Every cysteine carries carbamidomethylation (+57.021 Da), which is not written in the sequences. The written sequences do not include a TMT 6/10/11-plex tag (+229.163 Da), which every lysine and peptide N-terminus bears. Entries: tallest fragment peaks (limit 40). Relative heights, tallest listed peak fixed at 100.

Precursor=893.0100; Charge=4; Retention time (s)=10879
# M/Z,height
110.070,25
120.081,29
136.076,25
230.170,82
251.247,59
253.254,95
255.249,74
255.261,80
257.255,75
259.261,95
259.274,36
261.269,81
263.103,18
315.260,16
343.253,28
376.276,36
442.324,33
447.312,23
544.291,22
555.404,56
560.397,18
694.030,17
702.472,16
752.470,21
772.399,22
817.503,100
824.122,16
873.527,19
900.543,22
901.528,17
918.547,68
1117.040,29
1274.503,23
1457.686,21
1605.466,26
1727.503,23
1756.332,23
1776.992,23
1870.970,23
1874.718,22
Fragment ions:
y1 376.276
b1 343.253
b2 442.324
b3 555.404
b4 702.472
b5 817.503
b6 918.547
b6-H2O 900.543
a1 315.260
imm(F) 120.081
imm(Y) 136.076
whole tag 230.170
Proposed sequence: IVLFDTLLEDYSPLNKEEEEKK
How sure: 90%
Modified residues: only the fixed ones
Monoisotopic mass: 3568.0099 Da
Precursor error: +0.3 ppm
Bond coverage: 7 of 21
Protein match: CAAX prenyl protease (MGAL_10B018540, A0A8B6HNI8)
Species: Mytilus galloprovincialis
Observed mass: 3568.011 Da
Order not shown by the fragments: L7-K21

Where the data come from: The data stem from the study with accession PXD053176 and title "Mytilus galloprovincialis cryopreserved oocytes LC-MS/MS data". In terms of species, the sample is from Mytilus galloprovincialis. Protein extraction, acetone precipitation, TCEP reduction, iodoacetamide alkylation, trypsin digestion, TMT10plex labelling, multiplexing and pre-fractionation into 8 fractions; LC-ESI-MS/MS on an LTQ Orbitrap Elite. Recorded for this sample: material: oocytes; multiplexed conditions: seawater control, DMSO 1.5 M, ethylene glycol 1.5 M, each cryoprotectant with flash freezing or monitored slow freezing; fraction: 5. Proteins were cut into peptides with trypsin. The mass spectrometer was LTQ Orbitrap Elite.